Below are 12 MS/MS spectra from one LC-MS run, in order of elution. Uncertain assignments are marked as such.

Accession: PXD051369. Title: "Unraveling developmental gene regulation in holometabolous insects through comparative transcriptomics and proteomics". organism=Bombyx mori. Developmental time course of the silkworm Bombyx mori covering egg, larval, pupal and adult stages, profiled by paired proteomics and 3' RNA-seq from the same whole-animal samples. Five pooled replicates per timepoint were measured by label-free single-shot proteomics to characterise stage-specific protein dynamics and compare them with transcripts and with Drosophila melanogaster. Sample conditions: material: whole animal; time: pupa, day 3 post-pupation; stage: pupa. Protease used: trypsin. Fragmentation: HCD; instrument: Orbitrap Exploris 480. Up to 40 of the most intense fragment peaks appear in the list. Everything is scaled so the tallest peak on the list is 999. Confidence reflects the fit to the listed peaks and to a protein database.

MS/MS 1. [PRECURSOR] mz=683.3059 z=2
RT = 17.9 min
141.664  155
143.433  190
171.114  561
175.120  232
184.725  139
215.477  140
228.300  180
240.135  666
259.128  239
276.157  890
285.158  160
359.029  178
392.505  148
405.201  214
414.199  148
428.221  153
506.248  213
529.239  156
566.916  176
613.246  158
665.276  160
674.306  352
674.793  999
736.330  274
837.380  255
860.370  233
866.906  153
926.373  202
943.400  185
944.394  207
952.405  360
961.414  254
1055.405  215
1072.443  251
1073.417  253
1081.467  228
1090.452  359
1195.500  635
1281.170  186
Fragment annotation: y2 +KE 276.16; y3 +E 405.20; y4 +T 506.25; y6 +TE 736.33; y7 +T 837.38; y8 +D 952.41; y9 +E 1081.47; y10 +N 1195.50; b1 +[Acetyl]-K 171.11; b2 +N 285.16; b3 +E 414.20; b7 860.37; b8 +T 961.41; b9 +E 1090.45; y2-NH3 259.13; b5-NH3 613.25; b8-H2O 943.40; b8-NH3 944.39; b9-H2O 1072.44; b9-NH3 1073.42; prec-H2O++ 674.31; prec-NH3++ 674.79
Rank 1: [Acetyl]-KNEDTTETEKE (prob. 0.90)
Precursor mass error: +2.1 ppm
Matched intensity: 68%
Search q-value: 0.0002

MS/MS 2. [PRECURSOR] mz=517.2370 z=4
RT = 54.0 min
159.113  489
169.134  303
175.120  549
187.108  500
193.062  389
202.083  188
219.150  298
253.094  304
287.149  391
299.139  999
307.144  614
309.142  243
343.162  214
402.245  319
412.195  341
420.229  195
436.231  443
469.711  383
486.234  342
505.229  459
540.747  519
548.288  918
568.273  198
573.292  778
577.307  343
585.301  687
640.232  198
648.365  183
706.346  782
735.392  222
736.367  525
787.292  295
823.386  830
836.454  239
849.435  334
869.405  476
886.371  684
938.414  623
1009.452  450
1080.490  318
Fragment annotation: y1 +R 175.12; y3 +NF 436.23; y4 +H 573.29; y4++ 287.15; y6 +SY 823.39; y6++ 412.20; y7 +D 938.41; y7++ 469.71; y8 +A 1009.45; y8++ 505.23; y9 +A 1080.49; y9++ 540.75; b8 886.37; a2 219.15; int(SN) 202.08; int(DH) 253.09
Rank 1: VFDHSNADVAADSYHNFR at M+1 (prob. 0.99)
Matched intensity: 43%
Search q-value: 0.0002

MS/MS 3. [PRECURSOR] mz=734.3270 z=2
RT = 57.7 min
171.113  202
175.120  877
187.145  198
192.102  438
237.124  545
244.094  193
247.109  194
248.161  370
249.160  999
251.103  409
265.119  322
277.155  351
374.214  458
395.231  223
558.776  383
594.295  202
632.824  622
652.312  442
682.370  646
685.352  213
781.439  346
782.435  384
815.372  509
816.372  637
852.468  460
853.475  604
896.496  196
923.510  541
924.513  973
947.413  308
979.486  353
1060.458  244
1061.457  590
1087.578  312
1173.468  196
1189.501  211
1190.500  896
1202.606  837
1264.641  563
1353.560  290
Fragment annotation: y1 +R 175.12; y3 +QA 374.21; y5 +YD 652.31; y6 +Y 815.37; y8 +NM 1060.46; y9 +E 1189.50; b2 +IY 277.16; a2 249.16; y6 iso1 816.37; y8 iso1 1061.46; y9 iso1 1190.50
Rank 1: IYENMYYDQAR at M+2 (prob. 0.98)
Matched intensity: 35%
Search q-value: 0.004

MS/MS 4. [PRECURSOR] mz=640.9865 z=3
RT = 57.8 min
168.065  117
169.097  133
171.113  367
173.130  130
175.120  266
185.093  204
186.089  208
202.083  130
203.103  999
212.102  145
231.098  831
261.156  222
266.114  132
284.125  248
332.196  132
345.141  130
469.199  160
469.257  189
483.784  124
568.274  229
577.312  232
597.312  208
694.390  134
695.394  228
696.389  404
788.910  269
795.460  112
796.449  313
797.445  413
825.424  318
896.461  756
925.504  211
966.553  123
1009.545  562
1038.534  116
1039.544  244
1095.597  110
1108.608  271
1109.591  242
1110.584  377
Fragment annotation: y2 +NK 261.16; y3 +A 332.20; y4 +H 469.26; y5 +Q 597.31; y7 +EV 825.42; y8 +A 896.46; y9 +I 1009.55; y10 +V 1108.61; y15++ 788.91; b2 +TE 231.10; b3 +N 345.14; a2 203.10; int(PA) 169.10; int(GQ) 186.09; int(NP) 212.10; int(PAN[Deamidated]) 284.13; int(PAN[Deamidated]GQV) 568.27
Rank 1: TENPAN[Deamidated]GQVIAEVQHANK (prob. 0.90)
Precursor mass error: +2.1 ppm
Matched intensity: 54%
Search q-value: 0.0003

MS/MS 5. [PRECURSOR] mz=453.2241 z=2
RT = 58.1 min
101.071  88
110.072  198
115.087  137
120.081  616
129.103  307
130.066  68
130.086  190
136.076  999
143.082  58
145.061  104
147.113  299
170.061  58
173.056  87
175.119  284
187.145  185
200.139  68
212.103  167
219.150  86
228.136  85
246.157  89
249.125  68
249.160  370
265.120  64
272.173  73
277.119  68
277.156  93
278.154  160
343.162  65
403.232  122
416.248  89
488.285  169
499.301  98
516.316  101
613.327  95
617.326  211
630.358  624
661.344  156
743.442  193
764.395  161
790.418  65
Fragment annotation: y1 +K 147.11; y2 +M 278.15; y7 790.42; b2 +N[Deamidated]G 173.06; y1-H2O 129.10; y1-NH3 130.09; a2 145.06
Rank 1: N[Deamidated]GDNLIMK (prob. 0.75); or anything else (prob. 0.25)

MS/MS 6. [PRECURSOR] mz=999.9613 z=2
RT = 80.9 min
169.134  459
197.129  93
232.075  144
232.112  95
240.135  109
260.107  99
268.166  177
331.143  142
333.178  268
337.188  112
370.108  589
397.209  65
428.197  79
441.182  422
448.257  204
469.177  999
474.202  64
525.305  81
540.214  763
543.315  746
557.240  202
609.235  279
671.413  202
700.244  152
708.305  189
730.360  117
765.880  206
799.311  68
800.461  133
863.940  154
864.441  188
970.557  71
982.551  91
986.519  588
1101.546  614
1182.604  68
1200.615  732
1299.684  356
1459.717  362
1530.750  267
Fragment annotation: y3 +GEK 333.18; y5 +PI 543.32; y6 +K 671.41; y7 +E 800.46; y9 +GE 986.52; y10 +D 1101.55; y11 +V 1200.62; y12 +V 1299.68; y13 +C[Carbamidomethyl] 1459.72; y13++ 730.36; y14 +A 1530.75; y14++ 765.88; y16++ +PV 863.94; b3 +C[Pyro-carbamidomethyl]EP 370.11; b4 +V 469.18; b5 +A 540.21; b6 +C[Carbamidomethyl] 700.24; b7 +V 799.31; y5-H2O 525.31; y11-H2O 1182.60; a4 441.18; int(PV-CO) 169.13; int(PV) 197.13; int(AC[Carbamidomethyl]) 232.08; int(C[Carbamidomethyl]V-CO) 232.11; int(C[Carbamidomethyl]V) 260.11; int(PVA) 268.17; int(VAC[Carbamidomethyl]) 331.14; int(EPVA) 397.21; int(PVAC[Carbamidomethyl]) 428.20; int(C[Carbamidomethyl]VVD) 474.20; y16++ iso1 864.44
Rank 1: C[Pyro-carbamidomethyl]EPVAC[Carbamidomethyl]VVDGEEKPIGEK (prob. 0.75); or anything else (prob. 0.25)

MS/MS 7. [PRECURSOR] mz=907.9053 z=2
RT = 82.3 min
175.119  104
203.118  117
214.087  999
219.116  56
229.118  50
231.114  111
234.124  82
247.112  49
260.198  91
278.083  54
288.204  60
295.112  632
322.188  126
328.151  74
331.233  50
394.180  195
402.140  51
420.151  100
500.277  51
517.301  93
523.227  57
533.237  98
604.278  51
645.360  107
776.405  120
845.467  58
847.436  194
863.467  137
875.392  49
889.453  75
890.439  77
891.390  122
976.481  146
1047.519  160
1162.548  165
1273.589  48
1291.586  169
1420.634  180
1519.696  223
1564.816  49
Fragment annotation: y2 +LK 260.20; y4 +QE 517.30; y5 +Q 645.36; y6 +M 776.41; y7 +A 847.44; y8 +E 976.48; y9 +A 1047.52; y10 +D 1162.55; y11 +E 1291.59; y12 +E 1420.63; y13 +V 1519.70; b2 +FM[Oxidation] 295.11; b3 +V 394.18; b4 +E 523.23; y4-NH3 500.28; y11-H2O 1273.59; b2-CH4SO 231.11; int(M[Oxidation]V-CO) 219.12; int(VE) 229.12; int(M[Oxidation]V) 247.11
Rank 1: FM[Oxidation]VEEDAEAMQQELK at M+1 (prob. 0.99)
Matched intensity: 53%
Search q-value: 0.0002

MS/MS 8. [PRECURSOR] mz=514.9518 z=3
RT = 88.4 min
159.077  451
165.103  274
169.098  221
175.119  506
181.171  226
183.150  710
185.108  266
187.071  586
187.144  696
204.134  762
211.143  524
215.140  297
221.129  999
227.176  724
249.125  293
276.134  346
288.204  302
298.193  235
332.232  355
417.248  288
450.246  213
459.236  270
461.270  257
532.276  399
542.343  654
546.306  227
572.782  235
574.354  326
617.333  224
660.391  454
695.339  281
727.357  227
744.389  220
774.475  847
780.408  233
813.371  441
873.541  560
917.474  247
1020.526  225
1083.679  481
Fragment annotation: y2 +K[Carbamidomethyl]K 332.23; y3 +E 461.27; y4 +L 574.35; y6 +SL 774.48; y7 +V 873.54; y9 +PL 1083.68; y9++ 542.34; b2 +AD 187.07; a2 159.08
Rank 1: ADDGTPLVSLLEK[Carbamidomethyl]K (prob. 0.50); or ADDGTPLVSLLEKK[Carbamidomethyl] (prob. 0.25); or anything else (prob. 0.25)

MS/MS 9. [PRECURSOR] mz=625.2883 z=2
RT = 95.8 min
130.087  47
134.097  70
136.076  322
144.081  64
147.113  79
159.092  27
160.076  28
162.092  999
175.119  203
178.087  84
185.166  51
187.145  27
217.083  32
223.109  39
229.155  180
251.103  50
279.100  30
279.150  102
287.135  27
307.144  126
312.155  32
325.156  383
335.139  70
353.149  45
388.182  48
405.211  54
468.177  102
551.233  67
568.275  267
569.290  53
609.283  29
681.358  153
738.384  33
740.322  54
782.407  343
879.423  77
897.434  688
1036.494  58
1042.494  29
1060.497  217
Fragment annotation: y1 +R 175.12; y3 +TE 405.21; y4 +Y 568.28; y5 +I 681.36; y6 +T 782.41; y7 +D 897.43; y8 +Y 1060.50; b2 +[Acetyl]-FY 353.15; b3 +D 468.18; y2-NH3 287.14; y3-NH3 388.18; y7-H2O 879.42; y8-H2O 1042.49; b2-H2O 335.14; a1 162.09; a2 325.16; int(DT) 217.08; int(YD-CO) 251.10; int(YD) 279.10; immonium Y 136.08
Rank 1: [Acetyl]-FYDTIYTER (prob. 0.80); or anything else (prob. 0.20)

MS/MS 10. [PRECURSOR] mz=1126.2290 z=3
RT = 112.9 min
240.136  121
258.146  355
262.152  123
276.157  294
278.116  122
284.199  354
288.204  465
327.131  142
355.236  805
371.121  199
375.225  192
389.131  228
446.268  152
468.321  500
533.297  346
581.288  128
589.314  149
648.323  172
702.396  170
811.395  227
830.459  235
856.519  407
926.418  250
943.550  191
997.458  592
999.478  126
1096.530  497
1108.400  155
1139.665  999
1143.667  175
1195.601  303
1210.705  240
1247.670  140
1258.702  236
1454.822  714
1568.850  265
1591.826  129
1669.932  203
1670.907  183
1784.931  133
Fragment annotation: y2 +LR 288.20; y4 +WD 589.31; y5 +L 702.40; y6 +Q 830.46; y7 +I 943.55; y9 +PV 1139.67; y10 +A 1210.71; y13 +DDQ 1568.85; y15 +SE 1784.93; b3 +AVS 258.15; b5 +WH 581.29; b12 1247.67; b15 +C[Carbamidomethyl]LA 1591.83; b3-H2O 240.14; int(IQL) 355.24
Rank 1: AVSWHPGVATQLC[Carbamidomethyl]LASEDDQAPVIQLWDLR at M+1 (prob. 0.55); or AVSWHPGVATQLC[Carbamidomethyl]LASEDDQ[Deamidated]APVIQLWDLR (prob. 0.30)

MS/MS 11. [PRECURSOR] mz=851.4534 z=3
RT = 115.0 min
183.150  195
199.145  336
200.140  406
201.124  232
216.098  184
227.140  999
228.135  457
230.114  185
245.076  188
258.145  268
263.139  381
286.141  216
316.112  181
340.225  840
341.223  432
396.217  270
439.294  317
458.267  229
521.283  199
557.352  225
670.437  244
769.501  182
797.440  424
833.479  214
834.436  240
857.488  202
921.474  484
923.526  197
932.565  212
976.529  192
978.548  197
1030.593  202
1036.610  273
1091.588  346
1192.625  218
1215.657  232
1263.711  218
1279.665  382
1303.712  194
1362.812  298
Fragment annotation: y4 521.28; y7 +EAL 834.44; y8 +S 921.47; y10 +GL 1091.59; y11 +T 1192.63; y12 +S 1279.67; b2 +[Carbamyl]-LA 228.14; b3 +L 341.22; y12-CH4SO 1215.66; a2 200.14; int(GLS) 258.15
Rank 1: [Carbamyl]-LALVTQEFSQISTGLSEALM[Oxidation]NLK (prob. 0.35); or anything else (prob. 0.65)

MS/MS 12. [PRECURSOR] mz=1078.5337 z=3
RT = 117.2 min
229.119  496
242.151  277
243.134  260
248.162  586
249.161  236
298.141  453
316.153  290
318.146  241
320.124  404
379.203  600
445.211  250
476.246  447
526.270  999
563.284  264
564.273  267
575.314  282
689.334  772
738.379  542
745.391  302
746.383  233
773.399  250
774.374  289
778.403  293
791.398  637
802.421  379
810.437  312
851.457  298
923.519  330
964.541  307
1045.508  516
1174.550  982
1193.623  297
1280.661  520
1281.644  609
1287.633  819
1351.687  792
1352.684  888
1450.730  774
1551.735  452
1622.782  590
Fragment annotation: y2 +TK 248.16; y3 +M 379.20; y4 +F 526.27; y5 +Y 689.33; y6 +L 802.42; y8 +DQ 1045.51; y9 +E 1174.55; y10 +I 1287.63; y12 +TY 1551.74; y13 +A 1622.78; b2 +DI 229.12; b3 +S 316.15; b5 +FT 564.27; b7 +NI 791.40; y24-NH3++ 1450.73; b3-H2O 298.14; b4-H2O 445.21; b7-NH3 774.37; int(QL) 242.15; int(LE) 243.13
Rank 1: DISFTNILSMLEFVATYIEDQLYFMTK at M+1 (prob. 0.99)
Matched intensity: 58%
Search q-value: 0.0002